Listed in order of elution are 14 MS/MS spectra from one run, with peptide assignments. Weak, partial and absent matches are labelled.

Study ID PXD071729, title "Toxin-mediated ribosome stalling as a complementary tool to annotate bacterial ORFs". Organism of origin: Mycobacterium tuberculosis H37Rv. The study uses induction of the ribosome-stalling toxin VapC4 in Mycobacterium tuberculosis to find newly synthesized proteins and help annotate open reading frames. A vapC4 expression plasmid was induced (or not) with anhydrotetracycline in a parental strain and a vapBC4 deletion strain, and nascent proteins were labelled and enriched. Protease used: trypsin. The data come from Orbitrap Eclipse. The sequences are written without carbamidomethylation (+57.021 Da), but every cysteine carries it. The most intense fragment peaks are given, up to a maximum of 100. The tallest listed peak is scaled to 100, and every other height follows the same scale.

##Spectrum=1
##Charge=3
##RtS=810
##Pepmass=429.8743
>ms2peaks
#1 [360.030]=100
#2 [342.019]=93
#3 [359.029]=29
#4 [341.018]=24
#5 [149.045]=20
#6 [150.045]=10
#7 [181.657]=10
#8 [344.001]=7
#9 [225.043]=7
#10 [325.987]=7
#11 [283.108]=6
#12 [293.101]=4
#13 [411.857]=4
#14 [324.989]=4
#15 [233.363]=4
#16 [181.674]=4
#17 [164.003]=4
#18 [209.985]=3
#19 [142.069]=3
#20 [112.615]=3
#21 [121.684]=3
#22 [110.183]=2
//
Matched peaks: -
Proposed sequence: no confident match

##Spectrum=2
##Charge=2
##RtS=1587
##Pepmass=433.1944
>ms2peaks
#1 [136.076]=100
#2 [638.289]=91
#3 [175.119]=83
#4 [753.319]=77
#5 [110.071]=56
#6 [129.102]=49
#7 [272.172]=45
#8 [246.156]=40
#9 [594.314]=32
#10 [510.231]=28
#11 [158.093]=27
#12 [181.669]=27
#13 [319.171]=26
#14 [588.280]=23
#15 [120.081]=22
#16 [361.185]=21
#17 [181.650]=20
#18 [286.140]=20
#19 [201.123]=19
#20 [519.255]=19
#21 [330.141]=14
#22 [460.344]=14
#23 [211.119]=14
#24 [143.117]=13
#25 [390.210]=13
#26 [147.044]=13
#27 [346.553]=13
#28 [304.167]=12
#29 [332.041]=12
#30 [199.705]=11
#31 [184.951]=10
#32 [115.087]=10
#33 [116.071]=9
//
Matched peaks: -
Proposed sequence: none found

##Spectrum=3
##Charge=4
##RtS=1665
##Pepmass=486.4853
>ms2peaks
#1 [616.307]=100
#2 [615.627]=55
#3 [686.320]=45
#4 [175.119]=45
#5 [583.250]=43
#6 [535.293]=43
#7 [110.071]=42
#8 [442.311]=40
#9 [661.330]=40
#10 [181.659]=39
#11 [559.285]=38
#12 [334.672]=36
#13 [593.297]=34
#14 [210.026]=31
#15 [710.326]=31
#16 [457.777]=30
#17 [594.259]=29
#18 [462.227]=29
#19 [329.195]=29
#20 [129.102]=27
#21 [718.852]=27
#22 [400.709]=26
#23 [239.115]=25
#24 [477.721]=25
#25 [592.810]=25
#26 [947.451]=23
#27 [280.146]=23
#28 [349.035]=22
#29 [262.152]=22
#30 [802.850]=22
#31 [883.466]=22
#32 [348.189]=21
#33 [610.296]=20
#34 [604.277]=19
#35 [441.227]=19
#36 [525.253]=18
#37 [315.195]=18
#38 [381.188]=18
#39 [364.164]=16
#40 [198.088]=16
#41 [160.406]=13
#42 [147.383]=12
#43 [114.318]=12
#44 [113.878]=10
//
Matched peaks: -
Proposed sequence: unassigned

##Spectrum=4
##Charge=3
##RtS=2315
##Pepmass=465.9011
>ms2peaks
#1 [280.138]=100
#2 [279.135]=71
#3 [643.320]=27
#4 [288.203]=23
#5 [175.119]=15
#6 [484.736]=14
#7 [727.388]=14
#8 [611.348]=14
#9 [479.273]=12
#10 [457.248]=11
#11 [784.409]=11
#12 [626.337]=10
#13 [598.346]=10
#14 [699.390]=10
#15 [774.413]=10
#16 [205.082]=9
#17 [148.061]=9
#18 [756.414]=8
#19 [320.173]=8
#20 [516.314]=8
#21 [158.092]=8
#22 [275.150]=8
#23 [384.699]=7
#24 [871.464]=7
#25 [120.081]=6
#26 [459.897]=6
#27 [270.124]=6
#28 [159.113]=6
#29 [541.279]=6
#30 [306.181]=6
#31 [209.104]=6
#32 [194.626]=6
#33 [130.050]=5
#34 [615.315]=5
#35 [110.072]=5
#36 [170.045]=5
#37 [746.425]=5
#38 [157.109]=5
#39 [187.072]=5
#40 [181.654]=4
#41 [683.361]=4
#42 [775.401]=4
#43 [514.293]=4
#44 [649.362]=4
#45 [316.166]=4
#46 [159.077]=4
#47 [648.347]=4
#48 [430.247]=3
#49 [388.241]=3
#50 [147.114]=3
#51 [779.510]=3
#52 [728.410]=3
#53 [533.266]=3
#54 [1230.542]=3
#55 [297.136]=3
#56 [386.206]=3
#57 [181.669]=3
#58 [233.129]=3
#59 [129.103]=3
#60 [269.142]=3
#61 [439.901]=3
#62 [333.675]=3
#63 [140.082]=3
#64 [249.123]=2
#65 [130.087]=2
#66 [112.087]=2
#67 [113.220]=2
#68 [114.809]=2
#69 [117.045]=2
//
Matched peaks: 110.07 -> imm H | 112.09 -> imm R-NH3 | 157.11 -> y(1)-H2O | 158.09 -> y(1)-NH3 | 175.12 -> y(1) | 194.63 -> y(3)^2+ | 297.14 -> b(2)-H2O | 316.17 -> y(6)^2+ | 384.70 -> y(7)^2+ | 388.24 -> y(3) | 459.90 -> prec-H2O^3+ | 484.74 -> y(9)^2+ | 541.28 -> y(10)^2+
Proposed sequence: QWLAEHAGDGRR
Estimated probability: 80%
Likely co-fragmented peptide: RPPQFTGE (2+, m/z 466.24): 148.06 -> y(1) | 205.08 -> y(2) | 479.27 -> b(4) | 626.34 -> b(5) | 727.39 -> b(6) | 784.41 -> b(7)

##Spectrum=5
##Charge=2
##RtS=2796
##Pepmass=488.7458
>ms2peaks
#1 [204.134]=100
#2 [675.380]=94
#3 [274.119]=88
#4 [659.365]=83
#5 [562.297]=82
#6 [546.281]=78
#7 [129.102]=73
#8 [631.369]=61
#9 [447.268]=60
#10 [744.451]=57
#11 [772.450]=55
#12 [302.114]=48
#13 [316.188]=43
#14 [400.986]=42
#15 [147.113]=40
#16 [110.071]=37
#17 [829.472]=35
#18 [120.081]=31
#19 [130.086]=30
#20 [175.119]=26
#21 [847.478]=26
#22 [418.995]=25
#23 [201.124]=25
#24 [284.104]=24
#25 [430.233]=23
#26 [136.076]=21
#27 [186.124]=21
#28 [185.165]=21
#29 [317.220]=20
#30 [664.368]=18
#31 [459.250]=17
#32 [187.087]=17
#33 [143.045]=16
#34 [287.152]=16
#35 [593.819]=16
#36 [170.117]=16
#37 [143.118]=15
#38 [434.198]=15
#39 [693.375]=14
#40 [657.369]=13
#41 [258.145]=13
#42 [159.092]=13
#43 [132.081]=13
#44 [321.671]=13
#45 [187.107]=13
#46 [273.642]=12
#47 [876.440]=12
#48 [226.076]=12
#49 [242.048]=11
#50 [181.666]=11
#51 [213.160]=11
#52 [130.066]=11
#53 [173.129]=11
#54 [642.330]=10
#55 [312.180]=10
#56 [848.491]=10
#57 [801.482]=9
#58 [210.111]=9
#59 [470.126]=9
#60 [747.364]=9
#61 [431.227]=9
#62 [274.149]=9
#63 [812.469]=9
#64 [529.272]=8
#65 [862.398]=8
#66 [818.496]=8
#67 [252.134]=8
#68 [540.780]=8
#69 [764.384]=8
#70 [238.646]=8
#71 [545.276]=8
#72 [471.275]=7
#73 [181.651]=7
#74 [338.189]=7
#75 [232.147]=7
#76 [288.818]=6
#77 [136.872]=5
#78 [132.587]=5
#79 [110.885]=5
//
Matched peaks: 129.10 -> y(1)-H2O | 130.09 -> y(1)-NH3 | 147.11 -> y(1) | 159.09 -> imm W | 274.12 -> a(2) | 284.10 -> b(2)-H2O | 302.11 -> b(2) | 338.19 -> y(6)^2+ | 447.27 -> y(4) | 562.30 -> y(5) | 657.37 -> y(6)-H2O | 675.38 -> y(6)
Proposed sequence: DWLDSGRK
Estimated probability: 90%
Chemical formula: C42H65N13O14
Explained intensity: 30%
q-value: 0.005
Taxon: Mycobacterium tuberculosis
Likely co-fragmented peptide: FRQNLLGK (2+, m/z 488.29): 204.13 -> y(2) | 317.22 -> y(3) | 546.28 -> b(4) | 659.37 -> b(5) | 772.45 -> b(6) | 829.47 -> b(7)

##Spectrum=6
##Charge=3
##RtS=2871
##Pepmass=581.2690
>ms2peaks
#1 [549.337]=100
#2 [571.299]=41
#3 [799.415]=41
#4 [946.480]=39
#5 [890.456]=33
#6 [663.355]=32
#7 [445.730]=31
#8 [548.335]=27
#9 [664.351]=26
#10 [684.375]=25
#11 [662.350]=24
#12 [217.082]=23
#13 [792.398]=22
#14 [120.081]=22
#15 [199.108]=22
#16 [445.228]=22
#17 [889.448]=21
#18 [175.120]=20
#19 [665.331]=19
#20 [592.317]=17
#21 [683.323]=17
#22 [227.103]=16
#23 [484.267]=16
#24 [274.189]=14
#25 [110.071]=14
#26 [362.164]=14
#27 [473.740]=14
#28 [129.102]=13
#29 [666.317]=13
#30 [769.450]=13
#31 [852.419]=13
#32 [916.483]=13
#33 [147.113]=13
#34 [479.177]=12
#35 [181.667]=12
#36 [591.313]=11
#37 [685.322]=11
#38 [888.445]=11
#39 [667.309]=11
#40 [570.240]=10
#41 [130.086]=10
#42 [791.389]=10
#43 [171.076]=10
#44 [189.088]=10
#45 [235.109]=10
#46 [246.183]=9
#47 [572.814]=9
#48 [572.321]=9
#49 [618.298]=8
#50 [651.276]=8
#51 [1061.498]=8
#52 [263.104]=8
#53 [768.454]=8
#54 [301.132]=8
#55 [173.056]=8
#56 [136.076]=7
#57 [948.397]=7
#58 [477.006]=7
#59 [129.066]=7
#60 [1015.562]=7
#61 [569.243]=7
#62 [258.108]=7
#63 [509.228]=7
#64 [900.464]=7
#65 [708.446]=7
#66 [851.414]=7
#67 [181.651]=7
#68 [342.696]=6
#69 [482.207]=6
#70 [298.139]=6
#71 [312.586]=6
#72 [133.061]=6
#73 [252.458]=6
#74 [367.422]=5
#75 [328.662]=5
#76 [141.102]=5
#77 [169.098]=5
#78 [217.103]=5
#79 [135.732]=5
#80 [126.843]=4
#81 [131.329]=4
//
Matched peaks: -
Proposed sequence: unidentified

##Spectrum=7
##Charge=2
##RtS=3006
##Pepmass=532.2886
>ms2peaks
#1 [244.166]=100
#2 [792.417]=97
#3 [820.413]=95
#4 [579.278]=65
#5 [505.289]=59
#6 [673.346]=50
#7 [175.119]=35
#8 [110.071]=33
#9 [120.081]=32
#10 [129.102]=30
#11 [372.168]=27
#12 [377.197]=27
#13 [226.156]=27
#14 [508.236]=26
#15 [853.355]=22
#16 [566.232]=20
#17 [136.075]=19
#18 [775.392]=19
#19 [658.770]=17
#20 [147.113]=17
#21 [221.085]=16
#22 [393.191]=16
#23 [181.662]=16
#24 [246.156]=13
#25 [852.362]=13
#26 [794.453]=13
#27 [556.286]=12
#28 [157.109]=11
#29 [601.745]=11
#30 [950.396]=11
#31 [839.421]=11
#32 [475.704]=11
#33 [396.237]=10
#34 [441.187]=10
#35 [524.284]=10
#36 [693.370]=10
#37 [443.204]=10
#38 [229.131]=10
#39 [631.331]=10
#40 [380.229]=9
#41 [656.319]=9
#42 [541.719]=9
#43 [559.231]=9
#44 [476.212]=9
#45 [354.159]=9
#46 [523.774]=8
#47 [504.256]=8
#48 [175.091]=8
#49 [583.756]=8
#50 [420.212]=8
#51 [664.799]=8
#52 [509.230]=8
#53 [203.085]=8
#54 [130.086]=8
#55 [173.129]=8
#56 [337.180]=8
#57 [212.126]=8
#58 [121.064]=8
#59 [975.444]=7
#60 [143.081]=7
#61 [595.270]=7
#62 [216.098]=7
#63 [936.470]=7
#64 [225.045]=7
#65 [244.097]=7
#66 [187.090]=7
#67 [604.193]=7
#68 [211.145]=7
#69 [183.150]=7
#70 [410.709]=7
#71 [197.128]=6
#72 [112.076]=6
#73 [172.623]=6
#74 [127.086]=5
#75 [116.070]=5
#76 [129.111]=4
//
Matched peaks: 120.08 -> imm F | 129.10 -> y(1)-H2O | 130.09 -> y(1)-NH3 | 147.11 -> y(1) | 226.16 -> y(2)-H2O | 244.17 -> y(2) | 337.18 -> b(6)^2+ | 410.71 -> b(7)^2+ | 523.77 -> prec-NH3^2+ | 656.32 -> b(6)-NH3 | 673.35 -> b(6) | 792.42 -> a(7) | 820.41 -> b(7)
Proposed sequence: RPFSQGFPK
Estimated probability: 40%
Likely co-fragmented peptide: AYHAM[Oxidation]SSTHEANTMAMMAR (4+, m/z 532.48): 175.12 -> y(1) | 246.16 -> y(2) | 372.17 -> b(3) | 377.20 -> y(3) | 443.20 -> b(4) | 508.24 -> y(4) | 579.28 -> y(5)

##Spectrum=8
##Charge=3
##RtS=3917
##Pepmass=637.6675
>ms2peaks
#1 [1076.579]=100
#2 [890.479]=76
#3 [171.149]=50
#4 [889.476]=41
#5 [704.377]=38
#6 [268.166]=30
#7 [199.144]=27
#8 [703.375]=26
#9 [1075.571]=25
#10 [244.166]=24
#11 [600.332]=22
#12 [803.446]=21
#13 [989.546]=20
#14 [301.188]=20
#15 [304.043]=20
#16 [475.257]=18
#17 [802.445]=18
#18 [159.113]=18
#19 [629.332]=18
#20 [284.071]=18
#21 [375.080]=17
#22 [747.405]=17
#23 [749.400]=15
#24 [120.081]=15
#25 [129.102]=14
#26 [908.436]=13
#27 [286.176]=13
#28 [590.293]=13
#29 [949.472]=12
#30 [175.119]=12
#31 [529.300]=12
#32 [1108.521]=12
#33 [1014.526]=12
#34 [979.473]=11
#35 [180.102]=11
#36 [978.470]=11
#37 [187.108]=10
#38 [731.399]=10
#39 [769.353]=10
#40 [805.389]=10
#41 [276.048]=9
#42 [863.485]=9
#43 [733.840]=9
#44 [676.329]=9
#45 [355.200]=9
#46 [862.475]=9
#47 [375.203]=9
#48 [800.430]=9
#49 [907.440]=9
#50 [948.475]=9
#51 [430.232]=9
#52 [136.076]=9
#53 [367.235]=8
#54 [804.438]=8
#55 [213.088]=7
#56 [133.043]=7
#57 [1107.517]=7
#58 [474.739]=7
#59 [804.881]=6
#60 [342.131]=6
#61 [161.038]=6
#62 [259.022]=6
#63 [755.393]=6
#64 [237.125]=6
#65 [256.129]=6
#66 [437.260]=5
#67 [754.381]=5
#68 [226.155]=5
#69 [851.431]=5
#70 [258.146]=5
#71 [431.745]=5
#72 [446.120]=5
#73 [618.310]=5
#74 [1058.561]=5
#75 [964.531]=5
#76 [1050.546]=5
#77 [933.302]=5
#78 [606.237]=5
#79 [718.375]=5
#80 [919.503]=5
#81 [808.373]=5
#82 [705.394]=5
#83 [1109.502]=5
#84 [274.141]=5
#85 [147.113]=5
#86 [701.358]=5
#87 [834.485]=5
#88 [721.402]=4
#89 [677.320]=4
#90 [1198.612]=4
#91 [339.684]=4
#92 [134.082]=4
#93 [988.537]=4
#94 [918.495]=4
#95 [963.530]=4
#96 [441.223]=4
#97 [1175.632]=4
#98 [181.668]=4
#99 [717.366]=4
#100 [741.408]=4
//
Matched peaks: -
Proposed sequence: none found
A peptide near this m/z would explain some peaks: VVSVSVIDQTAR (2+, m/z 637.36): 175.12 -> y(1) | 199.14 -> b(2) | 286.18 -> b(3) | 590.29 -> y(5) | 703.38 -> y(6) | 802.45 -> y(7) | 889.48 -> y(8) | 988.54 -> y(9) | 1075.57 -> y(10)

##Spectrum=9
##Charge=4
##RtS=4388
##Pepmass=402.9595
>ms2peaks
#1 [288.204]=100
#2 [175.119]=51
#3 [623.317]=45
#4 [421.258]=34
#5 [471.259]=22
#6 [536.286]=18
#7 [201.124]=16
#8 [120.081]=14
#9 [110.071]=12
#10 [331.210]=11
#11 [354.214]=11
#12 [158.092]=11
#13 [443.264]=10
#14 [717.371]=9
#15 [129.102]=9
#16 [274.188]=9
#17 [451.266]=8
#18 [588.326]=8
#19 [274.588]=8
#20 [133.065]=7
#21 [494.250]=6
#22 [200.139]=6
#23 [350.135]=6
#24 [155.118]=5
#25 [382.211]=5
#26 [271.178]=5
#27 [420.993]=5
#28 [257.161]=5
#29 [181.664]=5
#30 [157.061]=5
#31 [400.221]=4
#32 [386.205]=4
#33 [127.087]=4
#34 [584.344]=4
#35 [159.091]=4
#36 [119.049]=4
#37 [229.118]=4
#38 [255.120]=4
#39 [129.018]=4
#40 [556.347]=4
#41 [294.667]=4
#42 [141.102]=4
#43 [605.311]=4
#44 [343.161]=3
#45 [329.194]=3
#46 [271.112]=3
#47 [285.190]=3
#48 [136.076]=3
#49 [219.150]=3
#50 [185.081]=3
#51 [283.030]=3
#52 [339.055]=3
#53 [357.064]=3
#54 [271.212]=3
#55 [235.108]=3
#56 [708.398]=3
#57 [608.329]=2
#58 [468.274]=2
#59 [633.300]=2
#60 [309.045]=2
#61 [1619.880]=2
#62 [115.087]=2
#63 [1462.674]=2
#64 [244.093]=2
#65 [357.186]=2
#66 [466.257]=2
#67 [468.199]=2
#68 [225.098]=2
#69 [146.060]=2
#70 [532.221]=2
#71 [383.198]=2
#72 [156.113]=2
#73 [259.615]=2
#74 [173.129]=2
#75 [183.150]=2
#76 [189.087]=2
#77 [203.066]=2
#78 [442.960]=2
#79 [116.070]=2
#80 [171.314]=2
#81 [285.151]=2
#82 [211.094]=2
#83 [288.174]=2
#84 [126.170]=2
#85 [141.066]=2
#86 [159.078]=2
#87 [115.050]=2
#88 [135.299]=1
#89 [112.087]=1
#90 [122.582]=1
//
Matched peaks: 110.07 -> imm H | 112.09 -> imm R-NH3 | 127.09 -> a(2) | 136.08 -> imm Y | 158.09 -> y(1)-NH3 | 175.12 -> y(1) | 271.18 -> y(2)-NH3 | 288.20 -> y(2) | 294.67 -> y(4)^2+ | 451.27 -> y(3) | 466.26 -> y(7)^2+ | 588.33 -> y(4) | 717.37 -> y(5)
Proposed sequence: GPASHIDTIEHYLR
Estimated probability: 90%
Chemical formula: C71H109N21O22
Explained intensity: 35%
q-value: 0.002
Taxon: Mycobacterium tuberculosis
Likely co-fragmented peptide: KVGDALSDFVR (3+, m/z 402.89): 274.19 -> y(2) | 400.22 -> b(4) | 421.26 -> y(3) | 471.26 -> b(5) | 536.29 -> y(4) | 584.34 -> b(6) | 623.32 -> y(5)

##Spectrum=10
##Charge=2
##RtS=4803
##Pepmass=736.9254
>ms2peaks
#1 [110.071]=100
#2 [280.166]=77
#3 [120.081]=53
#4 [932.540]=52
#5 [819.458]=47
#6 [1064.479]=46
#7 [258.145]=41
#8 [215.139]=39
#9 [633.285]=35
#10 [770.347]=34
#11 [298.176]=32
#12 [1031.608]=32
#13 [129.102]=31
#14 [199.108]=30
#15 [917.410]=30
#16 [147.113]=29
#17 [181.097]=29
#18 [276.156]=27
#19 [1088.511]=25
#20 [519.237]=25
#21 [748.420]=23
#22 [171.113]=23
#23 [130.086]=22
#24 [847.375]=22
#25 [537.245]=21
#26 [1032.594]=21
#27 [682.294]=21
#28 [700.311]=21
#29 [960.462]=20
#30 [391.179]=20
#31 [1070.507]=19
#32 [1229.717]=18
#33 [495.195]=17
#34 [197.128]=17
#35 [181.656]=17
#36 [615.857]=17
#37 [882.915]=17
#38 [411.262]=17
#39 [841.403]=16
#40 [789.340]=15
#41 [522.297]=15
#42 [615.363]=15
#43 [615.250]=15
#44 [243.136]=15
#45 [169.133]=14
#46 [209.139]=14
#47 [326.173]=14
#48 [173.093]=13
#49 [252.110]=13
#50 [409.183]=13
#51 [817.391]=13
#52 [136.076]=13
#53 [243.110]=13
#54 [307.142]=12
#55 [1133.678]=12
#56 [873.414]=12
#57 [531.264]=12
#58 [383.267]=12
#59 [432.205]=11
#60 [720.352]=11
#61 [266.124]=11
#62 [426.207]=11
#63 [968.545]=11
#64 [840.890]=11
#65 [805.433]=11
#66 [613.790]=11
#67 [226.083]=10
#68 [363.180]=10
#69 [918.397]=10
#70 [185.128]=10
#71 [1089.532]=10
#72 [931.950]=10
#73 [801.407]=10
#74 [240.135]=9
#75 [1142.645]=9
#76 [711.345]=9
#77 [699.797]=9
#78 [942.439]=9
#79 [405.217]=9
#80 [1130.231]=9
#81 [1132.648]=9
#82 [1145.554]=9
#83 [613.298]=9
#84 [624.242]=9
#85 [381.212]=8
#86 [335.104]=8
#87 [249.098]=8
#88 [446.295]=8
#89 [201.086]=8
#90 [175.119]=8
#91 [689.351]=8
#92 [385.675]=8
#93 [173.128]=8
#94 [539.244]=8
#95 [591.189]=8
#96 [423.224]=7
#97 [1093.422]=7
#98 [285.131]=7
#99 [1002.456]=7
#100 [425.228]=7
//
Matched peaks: -
Proposed sequence: no peptide assigned
A peptide near this m/z would explain some peaks: EAAHQYFLQHVNQNTVFFHNQDEK (4+, m/z 736.85): 147.11 -> y(1) | 201.09 -> b(2) | 276.16 -> y(2) | 409.18 -> b(4) | 537.25 -> b(5) | 633.29 -> y(5) | 770.35 -> y(6) | 847.38 -> b(7) | 917.41 -> y(7) | 960.46 -> b(8) | 1064.48 -> y(8) | 1088.51 -> b(9)

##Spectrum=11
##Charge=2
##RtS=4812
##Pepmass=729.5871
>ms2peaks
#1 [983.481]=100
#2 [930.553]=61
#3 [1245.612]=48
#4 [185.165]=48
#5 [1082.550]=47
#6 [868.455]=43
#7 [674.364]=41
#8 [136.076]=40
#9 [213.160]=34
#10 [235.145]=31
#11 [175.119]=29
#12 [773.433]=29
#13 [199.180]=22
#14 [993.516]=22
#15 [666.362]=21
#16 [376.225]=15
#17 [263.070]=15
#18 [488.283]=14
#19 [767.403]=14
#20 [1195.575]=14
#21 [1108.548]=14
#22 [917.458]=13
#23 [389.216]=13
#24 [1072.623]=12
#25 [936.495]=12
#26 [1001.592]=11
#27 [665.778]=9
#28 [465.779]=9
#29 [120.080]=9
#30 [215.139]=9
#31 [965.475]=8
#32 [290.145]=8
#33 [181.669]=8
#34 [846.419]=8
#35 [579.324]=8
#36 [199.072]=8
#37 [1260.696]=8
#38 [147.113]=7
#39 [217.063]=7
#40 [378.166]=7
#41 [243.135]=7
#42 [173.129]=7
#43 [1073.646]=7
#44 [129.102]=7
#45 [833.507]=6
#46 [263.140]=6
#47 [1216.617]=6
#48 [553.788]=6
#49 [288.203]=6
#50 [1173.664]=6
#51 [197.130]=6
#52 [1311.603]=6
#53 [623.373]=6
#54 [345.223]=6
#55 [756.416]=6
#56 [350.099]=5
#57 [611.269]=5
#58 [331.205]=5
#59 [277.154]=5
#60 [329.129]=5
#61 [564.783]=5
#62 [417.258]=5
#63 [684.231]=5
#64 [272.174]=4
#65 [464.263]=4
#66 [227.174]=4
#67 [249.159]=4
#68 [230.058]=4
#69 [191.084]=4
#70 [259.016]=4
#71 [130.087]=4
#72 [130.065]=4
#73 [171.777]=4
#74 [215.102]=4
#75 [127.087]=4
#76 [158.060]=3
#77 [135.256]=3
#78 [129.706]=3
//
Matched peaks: -
Proposed sequence: no confident match
A peptide near this m/z would explain some peaks: M[Oxidation]DSDGYVWVVDR (2+, m/z 729.32): 175.12 -> y(1) | 263.07 -> b(2) | 290.15 -> y(2) | 389.22 -> y(3) | 488.28 -> y(4) | 674.36 -> y(5) | 773.43 -> y(6) | 936.50 -> y(7) | 993.52 -> y(8) | 1108.55 -> y(9) | 1195.58 -> y(10)

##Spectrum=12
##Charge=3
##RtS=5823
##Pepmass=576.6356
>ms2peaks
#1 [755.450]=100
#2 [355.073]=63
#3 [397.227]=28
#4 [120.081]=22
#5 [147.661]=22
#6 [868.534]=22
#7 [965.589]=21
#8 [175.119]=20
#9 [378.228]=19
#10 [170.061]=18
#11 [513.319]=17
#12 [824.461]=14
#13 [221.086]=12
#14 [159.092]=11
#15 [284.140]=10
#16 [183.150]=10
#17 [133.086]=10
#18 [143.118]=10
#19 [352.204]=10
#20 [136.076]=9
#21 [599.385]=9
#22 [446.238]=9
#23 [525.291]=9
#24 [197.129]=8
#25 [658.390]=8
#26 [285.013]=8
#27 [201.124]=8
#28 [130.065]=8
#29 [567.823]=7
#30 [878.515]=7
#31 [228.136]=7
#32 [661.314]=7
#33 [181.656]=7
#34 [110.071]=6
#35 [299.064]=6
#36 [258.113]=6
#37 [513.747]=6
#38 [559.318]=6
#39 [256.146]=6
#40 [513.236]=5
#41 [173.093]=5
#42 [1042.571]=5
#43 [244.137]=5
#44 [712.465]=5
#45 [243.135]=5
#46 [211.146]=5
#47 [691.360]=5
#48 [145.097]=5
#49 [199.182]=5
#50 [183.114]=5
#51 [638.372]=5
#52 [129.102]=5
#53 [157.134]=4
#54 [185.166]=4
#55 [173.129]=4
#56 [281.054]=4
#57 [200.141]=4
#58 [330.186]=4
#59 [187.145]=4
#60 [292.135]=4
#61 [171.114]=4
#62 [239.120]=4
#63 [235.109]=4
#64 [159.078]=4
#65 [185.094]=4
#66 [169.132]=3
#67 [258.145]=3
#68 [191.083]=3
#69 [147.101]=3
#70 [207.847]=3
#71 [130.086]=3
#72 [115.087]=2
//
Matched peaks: 110.07 -> imm H | 120.08 -> imm F | 159.09 -> imm W | 175.12 -> y(1) | 200.14 -> a(3) | 228.14 -> b(3) | 525.29 -> y(4) | 638.37 -> y(5) | 824.46 -> y(6) | 1042.57 -> y(8)
Proposed sequence: GGLIESEAFWIHVNR
Estimated probability: 80%
Likely co-fragmented peptide: WPLPVLPSSR (2+, m/z 576.33): 284.14 -> b(2) | 397.23 -> b(3) | 446.24 -> y(4) | 658.39 -> y(6) | 755.45 -> y(7) | 868.53 -> y(8) | 965.59 -> y(9)

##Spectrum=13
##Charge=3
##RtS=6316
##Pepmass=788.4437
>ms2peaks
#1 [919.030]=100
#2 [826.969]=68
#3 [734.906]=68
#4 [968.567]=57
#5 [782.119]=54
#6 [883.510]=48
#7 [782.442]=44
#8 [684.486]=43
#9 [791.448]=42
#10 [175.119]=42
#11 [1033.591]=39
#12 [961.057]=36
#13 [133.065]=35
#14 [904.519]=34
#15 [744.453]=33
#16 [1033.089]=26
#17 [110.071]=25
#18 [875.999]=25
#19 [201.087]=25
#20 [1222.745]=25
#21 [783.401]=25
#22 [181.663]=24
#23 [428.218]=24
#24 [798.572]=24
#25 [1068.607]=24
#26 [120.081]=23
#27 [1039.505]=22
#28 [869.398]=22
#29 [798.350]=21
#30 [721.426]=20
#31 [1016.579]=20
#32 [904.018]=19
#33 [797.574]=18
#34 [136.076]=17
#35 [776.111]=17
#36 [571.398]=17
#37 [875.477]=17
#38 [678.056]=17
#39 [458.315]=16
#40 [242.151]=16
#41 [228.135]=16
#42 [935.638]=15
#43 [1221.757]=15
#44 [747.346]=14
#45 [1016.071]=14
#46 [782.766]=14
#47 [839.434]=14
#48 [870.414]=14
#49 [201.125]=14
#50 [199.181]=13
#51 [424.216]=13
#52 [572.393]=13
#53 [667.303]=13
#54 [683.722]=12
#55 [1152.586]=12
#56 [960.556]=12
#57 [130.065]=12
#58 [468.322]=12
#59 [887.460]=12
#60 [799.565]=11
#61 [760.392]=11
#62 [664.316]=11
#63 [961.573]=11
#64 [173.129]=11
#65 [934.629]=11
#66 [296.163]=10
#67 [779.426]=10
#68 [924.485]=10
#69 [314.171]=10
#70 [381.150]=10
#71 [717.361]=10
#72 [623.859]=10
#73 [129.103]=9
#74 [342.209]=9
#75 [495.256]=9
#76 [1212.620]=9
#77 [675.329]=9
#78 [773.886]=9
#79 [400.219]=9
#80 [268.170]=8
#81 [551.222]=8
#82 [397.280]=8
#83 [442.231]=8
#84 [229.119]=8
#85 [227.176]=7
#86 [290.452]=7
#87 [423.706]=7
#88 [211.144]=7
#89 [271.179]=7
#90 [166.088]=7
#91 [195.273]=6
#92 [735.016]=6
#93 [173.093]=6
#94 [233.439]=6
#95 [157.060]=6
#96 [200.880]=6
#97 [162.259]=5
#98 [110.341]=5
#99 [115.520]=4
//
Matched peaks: 175.12 -> y(1) | 228.14 -> b(3) | 428.22 -> b(5) | 734.91 -> y(14)^2+ | 782.44 -> b(9) | 782.77 -> prec-NH3^3+ | 791.45 -> y(15)^2+ | 826.97 -> y(16)^2+ | 883.51 -> y(17)^2+ | 919.03 -> y(18)^2+ | 968.57 -> y(19)^2+ | 1033.09 -> y(20)^2+ | 1033.59 -> y(20)^2+ isotope | 1068.61 -> y(21)^2+
Proposed sequence: AGVAEVALALPSAGRDQVLAALDR
Estimated probability: 90%
Chemical formula: C102H175N31O33
Explained intensity: 33%
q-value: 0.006
Taxon: Mycobacterium tuberculosis
Likely co-fragmented peptide: EALQLGHNYIGTEHILLGLIR (3+, m/z 787.44): 201.09 -> b(2) | 458.32 -> y(4) | 571.40 -> y(5) | 684.49 -> y(6) | 797.57 -> y(7) | 934.63 -> y(8)

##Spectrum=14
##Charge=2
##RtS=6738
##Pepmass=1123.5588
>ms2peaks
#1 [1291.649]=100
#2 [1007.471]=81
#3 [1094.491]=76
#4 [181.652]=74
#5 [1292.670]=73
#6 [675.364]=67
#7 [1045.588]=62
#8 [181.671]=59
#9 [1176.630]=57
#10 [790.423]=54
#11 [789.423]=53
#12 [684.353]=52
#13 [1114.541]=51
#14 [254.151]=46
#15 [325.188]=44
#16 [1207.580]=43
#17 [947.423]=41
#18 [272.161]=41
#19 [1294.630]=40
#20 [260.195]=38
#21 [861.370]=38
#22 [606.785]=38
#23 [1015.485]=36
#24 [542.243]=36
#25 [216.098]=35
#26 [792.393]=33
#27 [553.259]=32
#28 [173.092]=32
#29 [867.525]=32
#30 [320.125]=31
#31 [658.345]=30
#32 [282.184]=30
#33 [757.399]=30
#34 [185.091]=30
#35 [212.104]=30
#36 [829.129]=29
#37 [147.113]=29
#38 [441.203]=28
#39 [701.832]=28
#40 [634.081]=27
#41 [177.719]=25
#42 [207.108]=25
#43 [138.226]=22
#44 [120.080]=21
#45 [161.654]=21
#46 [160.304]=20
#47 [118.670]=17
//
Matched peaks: -
Proposed sequence: no peptide assigned
A peptide near this m/z would explain some peaks: LGTAYDFSVDMGSLISEAQLK (2+, m/z 1123.06): 147.11 -> y(1) | 260.20 -> y(2) | 272.16 -> b(3) | 675.36 -> y(6) | 1045.59 -> y(10) | 1176.63 -> y(11) | 1291.65 -> y(12)